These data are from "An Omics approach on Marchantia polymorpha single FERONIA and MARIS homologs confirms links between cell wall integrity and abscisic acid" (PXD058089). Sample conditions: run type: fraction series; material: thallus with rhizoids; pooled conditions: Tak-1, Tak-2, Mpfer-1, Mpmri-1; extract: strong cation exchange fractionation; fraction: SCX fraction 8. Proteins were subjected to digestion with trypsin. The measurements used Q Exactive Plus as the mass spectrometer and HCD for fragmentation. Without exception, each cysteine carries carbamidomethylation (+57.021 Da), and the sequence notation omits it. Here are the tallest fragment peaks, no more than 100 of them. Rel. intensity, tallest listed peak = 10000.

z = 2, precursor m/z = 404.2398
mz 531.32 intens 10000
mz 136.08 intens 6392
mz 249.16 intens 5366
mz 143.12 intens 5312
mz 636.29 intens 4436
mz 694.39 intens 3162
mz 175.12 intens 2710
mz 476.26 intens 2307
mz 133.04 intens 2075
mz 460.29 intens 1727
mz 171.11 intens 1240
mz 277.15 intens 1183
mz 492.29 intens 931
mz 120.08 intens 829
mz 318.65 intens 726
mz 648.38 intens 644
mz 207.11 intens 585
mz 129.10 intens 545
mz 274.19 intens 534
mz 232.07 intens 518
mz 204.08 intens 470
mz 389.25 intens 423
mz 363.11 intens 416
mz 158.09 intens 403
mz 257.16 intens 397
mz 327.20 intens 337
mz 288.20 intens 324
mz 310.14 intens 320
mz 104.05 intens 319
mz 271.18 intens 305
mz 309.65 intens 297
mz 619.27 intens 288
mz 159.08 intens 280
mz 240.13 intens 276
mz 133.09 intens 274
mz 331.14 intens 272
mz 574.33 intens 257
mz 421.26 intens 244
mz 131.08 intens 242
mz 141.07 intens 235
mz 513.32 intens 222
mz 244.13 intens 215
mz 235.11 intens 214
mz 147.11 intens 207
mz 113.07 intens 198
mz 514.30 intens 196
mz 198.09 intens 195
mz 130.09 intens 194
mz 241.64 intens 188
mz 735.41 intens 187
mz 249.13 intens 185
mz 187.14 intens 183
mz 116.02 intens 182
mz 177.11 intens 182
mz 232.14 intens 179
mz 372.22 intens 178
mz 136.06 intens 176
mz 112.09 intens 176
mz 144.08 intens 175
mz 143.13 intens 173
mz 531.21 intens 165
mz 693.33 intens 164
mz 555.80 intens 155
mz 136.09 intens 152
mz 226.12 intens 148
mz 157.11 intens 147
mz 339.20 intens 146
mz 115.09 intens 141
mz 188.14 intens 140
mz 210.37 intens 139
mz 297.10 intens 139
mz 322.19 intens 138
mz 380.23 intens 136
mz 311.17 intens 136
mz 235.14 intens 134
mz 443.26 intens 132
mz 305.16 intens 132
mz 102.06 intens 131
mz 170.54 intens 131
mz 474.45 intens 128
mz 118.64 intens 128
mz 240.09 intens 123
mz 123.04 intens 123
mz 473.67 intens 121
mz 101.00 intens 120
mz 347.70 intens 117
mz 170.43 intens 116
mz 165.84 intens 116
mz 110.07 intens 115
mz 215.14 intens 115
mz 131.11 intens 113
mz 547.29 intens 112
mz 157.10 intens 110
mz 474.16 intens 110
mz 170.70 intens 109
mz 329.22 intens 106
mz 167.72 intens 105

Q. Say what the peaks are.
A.
175.12	y1 +R
288.20	y2 +L
389.25	y3 +T
460.29	y4 +A
531.32	y5 +A
694.39	y6 +Y
347.70	y6++
277.15	b2 +LY
157.11	y1-H2O
158.09	y1-NH3
271.18	y2-NH3
372.22	y3-NH3
443.26	y4-NH3
513.32	y5-H2O
514.30	y5-NH3
257.16	y5-H2O++
249.16	a2
187.14	internal TL-CO
207.11	internal YA-CO
215.14	internal TL
226.12	internal AAT-H2O
235.11	internal YA
244.13	internal AAT
112.09	imm(R-NH3)
136.08	imm(Y)

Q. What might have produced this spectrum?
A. LYAATLR, 99%

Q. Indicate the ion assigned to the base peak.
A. The peak at m/z 531.32 is y5: the last 5 residues (AATLR), charge 1+.